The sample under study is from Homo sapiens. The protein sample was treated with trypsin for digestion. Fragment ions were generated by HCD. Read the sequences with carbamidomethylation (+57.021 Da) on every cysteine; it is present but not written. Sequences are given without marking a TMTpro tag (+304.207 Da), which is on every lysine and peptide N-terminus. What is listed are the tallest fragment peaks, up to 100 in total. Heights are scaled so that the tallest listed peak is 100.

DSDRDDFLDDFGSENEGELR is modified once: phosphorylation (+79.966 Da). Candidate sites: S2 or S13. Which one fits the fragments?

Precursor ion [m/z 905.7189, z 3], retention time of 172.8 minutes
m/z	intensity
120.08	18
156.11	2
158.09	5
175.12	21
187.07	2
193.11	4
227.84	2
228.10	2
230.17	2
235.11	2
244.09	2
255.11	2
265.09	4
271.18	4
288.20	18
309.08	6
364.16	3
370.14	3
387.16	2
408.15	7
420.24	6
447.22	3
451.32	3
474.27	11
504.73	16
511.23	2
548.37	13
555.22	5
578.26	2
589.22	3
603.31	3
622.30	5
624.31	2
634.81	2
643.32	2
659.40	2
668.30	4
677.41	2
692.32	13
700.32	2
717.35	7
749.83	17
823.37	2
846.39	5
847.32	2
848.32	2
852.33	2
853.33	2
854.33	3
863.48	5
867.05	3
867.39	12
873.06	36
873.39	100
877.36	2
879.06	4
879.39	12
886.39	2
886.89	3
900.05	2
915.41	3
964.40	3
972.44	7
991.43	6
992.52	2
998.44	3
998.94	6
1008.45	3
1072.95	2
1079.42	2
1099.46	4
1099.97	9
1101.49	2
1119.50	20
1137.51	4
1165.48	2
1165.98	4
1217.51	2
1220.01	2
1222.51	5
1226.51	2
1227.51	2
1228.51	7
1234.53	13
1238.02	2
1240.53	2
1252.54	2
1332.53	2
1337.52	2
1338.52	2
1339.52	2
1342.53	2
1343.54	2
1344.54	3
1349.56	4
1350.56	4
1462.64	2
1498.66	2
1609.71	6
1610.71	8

S13 is the site: DSDRDDFLDDFGS[+79.9663]ENEGELR. Ion evidence (b6++ at 504.73, b9++ at 692.32 and b10++ at 749.83) fits S13, not S2.

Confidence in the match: very strong, 99%
Ions assigned: 175.12: y1, 288.20: y2, 474.27: y4, 603.31: y5, 717.35: y6, 846.39: y7, 420.24: b1, 622.30: b3, 447.22: b5++, 1008.45: b6, 504.73: b6++, 578.26: b7++, 634.81: b8++, 692.32: b9++, 1498.66: b10, 749.83: b10++, 823.37: b11++, 158.09: y1-NH3, 271.18: y2-NH3, 700.32: y6-NH3, 915.41: y8-H3PO4, 972.44: y9-H3PO4, 1119.50: y10-H3PO4, 1234.53: y11-H3PO4, 1349.56: y12-H3PO4, 1462.64: y13-H3PO4, 1609.71: y14-H3PO4, 998.44: y17-H3PO4++, 1099.46: y19-H3PO4++, 991.43: b6-NH3, 1137.51: b7-H2O, 886.39: b13-H3PO4++, 1165.48: b18-H3PO4++, 873.06: p-H3PO4+++, 900.05: p-NH3+++, 187.07: internal EG, 244.09: internal EN, 387.16: internal DRD, 120.08: F immonium, 873.39: p-H3PO4+++ iso1, 886.89: b13-H3PO4++ iso1, 998.94: y17-H3PO4++ iso1, 1099.97: y19-H3PO4++ iso1, 1165.98: b18-H3PO4++ iso1, 1350.56: y12-H3PO4 iso1, 1610.71: y14-H3PO4 iso1